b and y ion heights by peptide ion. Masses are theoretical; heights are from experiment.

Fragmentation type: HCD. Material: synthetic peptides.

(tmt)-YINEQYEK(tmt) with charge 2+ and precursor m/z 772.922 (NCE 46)
376.276 , 37 "y1+"
393.234 , 100 "b1+"
505.318 , 15 "y2+"
506.318 , 31 "b2+"
620.361 , 29 "b3+"
668.382 , 17 "y3+"
749.403 , 24 "b4+"
796.440 , 6 "y4+"
877.462 , 10 "b5+"
925.483 , 5 "y5+"
1040.525 , 3 "b6+"

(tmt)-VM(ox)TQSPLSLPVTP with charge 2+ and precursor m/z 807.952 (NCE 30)
116.071 , 20 "y1+"
217.118 , 80 "y2+"
329.239 , 8 "b1+"
413.239 , 73 "y4+"
705.380 , 27 "b4+"
792.412 , 85 "b5+"
1002.549 , 22 "b7+"
1089.581 , 48 "b8+"
1202.665 , 100 "b9+"
1398.786 , 8 "b11+"

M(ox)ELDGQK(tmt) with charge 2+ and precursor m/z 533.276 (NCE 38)
277.085 , 53 "b2+"
376.276 , 69 "y1+"
390.169 , 33 "b3+"
504.334 , 20 "y2+"
505.196 , 4 "b4+"
561.356 , 99 "y3+"
676.383 , 100 "y4+"
789.467 , 45 "y5+"
918.509 , 6 "y6+"

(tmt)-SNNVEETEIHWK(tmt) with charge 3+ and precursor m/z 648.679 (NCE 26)
350.211 , 82 "y3++"
376.276 , 50 "y1+"
406.753 , 32 "y4++"
471.274 , 5 "y5++"
521.798 , 23 "y6++"
545.288 , 5 "b3+"
562.355 , 100 "y2+"
586.319 , 9 "y7++"
644.357 , 14 "b4+"
691.841 , 77 "b10++"
699.414 , 64 "y3+"
773.399 , 18 "b5+"
784.881 , 18 "b11++"
812.498 , 14 "y4+"
902.442 , 18 "b6+"
1003.489 , 5 "b7+"
1132.532 , 45 "b8+"
1245.616 , 41 "b9+"

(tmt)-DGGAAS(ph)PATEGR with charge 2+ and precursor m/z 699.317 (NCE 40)
175.119 , 39 "y1+"
232.140 , 65 "y2+"
345.197 , 42 "b1+"
361.183 , 13 "y3+"
402.219 , 9 "b2+"
459.240 , 15 "b3+"
530.277 , 33 "b4+"
601.314 , 33 "b5+"
630.321 , 100 "y6+"

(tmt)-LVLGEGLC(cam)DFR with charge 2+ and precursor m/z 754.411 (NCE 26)
175.119 , 5 "y1+"
322.187 , 100 "y2+"
343.254 , 17 "b1+"
437.214 , 1 "y3+"
442.323 , 16 "b2+"
555.407 , 13 "b3+"
597.245 , 1 "y4+"
612.428 , 3 "b4+"
741.471 , 12 "b5+"
767.350 , 10 "y6+"
798.492 , 2 "b6+"
896.393 , 2 "y7+"
911.576 , 5 "b7+"
953.415 , 9 "y8+"
1066.499 , 10 "y9+"
1071.607 , 2 "b8+"
1165.567 , 9 "y10+"
1186.634 , 57 "b9+"
1333.702 , 2 "b10+"

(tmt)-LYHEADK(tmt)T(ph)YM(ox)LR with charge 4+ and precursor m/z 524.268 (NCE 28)
175.119 , 13 "y1+"
288.203 , 13 "y2+"
322.192 , 100 "b3++"
343.254 , 12 "b1+"
386.713 , 89 "b4++"
422.232 , 25 "b5++"
435.238 , 10 "y3+"
439.252 , 34 "b7+++"
479.745 , 21 "b6++"
506.318 , 100 "b2+"
568.790 , 16 "y6++"
598.302 , 17 "y4+"
602.956 , 9 "b10+++"
626.304 , 16 "y7++"
643.377 , 29 "b3+"
661.823 , 50 "y8++"
726.344 , 23 "y9++"

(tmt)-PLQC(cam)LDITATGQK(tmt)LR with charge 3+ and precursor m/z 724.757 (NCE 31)
175.119 , 29 "y1+"
288.203 , 4 "y2+"
415.774 , 3 "y5++"
440.307 , 13 "b2+"
466.298 , 5 "y6++"
501.816 , 5 "y7++"
552.340 , 9 "y8++"
568.366 , 20 "b3+"
608.882 , 100 "y9++"
666.396 , 8 "y10++"
722.938 , 7 "y11++"
728.396 , 11 "b4+"
802.953 , 15 "y12++"
830.541 , 11 "y5+"
841.480 , 11 "b5+"
866.982 , 15 "y13++"
923.525 , 11 "y14++"
931.589 , 12 "y6+"
943.034 , 12 "b13++"
956.507 , 83 "b6+"
999.577 , 27 "b14++"
1002.626 , 13 "y7+"
1069.591 , 11 "b7+"
1103.673 , 19 "y8+"
1170.639 , 5 "b8+"
1216.757 , 7 "y9+"
1241.676 , 3 "b9+"
1331.784 , 5 "y10+"
1444.869 , 3 "y11+"
1604.899 , 3 "y12+"

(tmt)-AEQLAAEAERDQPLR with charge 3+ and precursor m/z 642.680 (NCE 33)
175.119 , 51 "y1+"
301.207 , 8 "b1+"
385.256 , 14 "y3+"
392.725 , 21 "y6++"
430.250 , 11 "b2+"
492.765 , 27 "y8++"
513.314 , 57 "y4+"
557.286 , 2 "y9++"
558.308 , 36 "b3+"
592.805 , 2 "y10++"
628.341 , 17 "y5+"
649.849 , 7 "b10++"
671.393 , 29 "b4+"
684.865 , 3 "y12++"
707.362 , 100 "b11++"
742.430 , 23 "b5+"
748.894 , 11 "y13++"
771.391 , 38 "b12++"
784.442 , 2 "y6+"
819.918 , 13 "b13++"
876.460 , 30 "b14++"
942.509 , 16 "b7+"
1142.589 , 6 "b9+"

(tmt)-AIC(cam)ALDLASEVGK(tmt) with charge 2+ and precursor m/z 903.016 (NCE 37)
301.207 , 93 "b1+"
376.276 , 36 "y1+"
414.291 , 56 "b2+"
433.297 , 68 "y2+"
532.366 , 41 "y3+"
574.322 , 50 "b3+"
645.359 , 48 "b4+"
661.408 , 17 "y4+"
748.440 , 40 "y5+"
758.443 , 25 "b5+"
819.477 , 34 "y6+"
873.470 , 100 "b6+"
932.561 , 38 "y7+"
986.554 , 27 "b7+"
1047.588 , 22 "y8+"
1057.591 , 23 "b8+"
1144.623 , 9 "b9+"
1160.672 , 12 "y9+"
1231.710 , 10 "y10+"
1273.666 , 12 "b10+"
1372.734 , 7 "b11+"
1391.740 , 13 "y11+"
1429.756 , 3 "b12+"
1504.824 , 7 "y12+"

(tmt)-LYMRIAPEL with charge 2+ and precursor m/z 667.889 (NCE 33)
343.254 , 52 "b1+"
358.197 , 76 "y3+"
397.233 , 32 "b4++"
429.234 , 12 "y4+"
453.775 , 12 "b5++"
489.294 , 48 "b6++"
506.318 , 16 "b2+"
537.820 , 12 "b7++"
602.341 , 100 "b8++"
637.358 , 8 "b3+"
793.459 , 4 "b4+"
829.460 , 8 "y7+"
977.580 , 16 "b6+"
992.523 , 36 "y8+"

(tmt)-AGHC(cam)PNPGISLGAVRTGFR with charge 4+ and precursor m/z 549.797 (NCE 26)
120.081 , 4 "imm. F"
175.119 , 6 "y1+"
248.147 , 7 "b3++"
301.207 , 2 "b1+"
328.163 , 23 "b4++"
355.205 , 1 "y10+++"
358.229 , 7 "b2+"
376.689 , 1 "b5++"
379.209 , 1 "y3+"
432.246 , 3 "y8++"
433.711 , 19 "b6++"
444.258 , 11 "y13+++"
480.257 , 2 "y4+"
482.237 , 2 "b7++"
488.788 , 5 "y9++"
495.288 , 34 "b3+"
510.748 , 2 "b8++"
514.623 , 2 "y15+++"
532.304 , 14 "y10++"
567.967 , 2 "y16+++"
588.846 , 8 "y11++"
617.357 , 21 "y12++"
655.318 , 21 "b4+"
665.883 , 100 "y13++"
722.905 , 11 "y14++"
735.426 , 1 "y6+"
771.431 , 28 "y15++"
851.446 , 2 "y16++"
866.414 , 5 "b6+"
1063.601 , 1 "y10+"